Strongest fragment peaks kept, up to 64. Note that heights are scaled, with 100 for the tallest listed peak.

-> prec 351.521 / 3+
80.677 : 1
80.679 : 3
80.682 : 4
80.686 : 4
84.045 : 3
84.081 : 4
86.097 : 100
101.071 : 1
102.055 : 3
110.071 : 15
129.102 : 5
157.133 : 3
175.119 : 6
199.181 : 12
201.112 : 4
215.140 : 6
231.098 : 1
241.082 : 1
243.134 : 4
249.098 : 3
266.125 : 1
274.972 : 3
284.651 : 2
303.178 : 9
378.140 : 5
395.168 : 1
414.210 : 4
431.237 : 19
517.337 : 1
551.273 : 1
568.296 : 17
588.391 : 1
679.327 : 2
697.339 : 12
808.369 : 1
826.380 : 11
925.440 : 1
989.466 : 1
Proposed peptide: LIEEHQQR
How sure: very high, 99%
Other possibilities: none in contention
Modifications: none; Elemental formula: C44H73N15O15; Intensity explained: 83%; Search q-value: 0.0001; Protein: Polyadenylate-binding protein (G4VQ61); Organism: Schistosoma mansoni; Precursor neutral mass: 1051.541 Da; Order not shown by the fragments: none
Annotation:
80.677 : 1 "?"
80.679 : 3 "?"
80.682 : 4 "?"
80.686 : 4 "?"
84.045 : 3 "Imm-E-H2O"
84.081 : 4 "?"
86.097 : 100 "Imm-L/I"
101.071 : 1 "Imm-Q"
102.055 : 3 "Imm-E"
110.071 : 15 "Imm-H"
129.102 : 5 "?"
157.133 : 3 "?"
175.119 : 6 "y1"
199.181 : 12 "a2"
201.112 : 4 "?"
215.140 : 6 "int(IE-CO)"
231.098 : 1 "?"
241.082 : 1 "?"
243.134 : 4 "int(IE)"
249.098 : 3 "?"
266.125 : 1 "int(HQ)"
274.972 : 3 "?"
284.651 : 2 "y4²⁺"
303.178 : 9 "y2"
378.140 : 5 "?"
395.168 : 1 "int(EHQ)"
414.210 : 4 "y3-NH3"
431.237 : 19 "y3"
517.337 : 1 "?"
551.273 : 1 "y4-NH3"
568.296 : 17 "y4"
588.391 : 1 "?"
679.327 : 2 "y5-H2O"
697.339 : 12 "y5"
808.369 : 1 "y6-H2O"
826.380 : 11 "y6"
925.440 : 1 "?"
989.466 : 1 "?"

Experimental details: Organism of origin: Schistosoma mansoni. The peptides result from digestion with trypsin.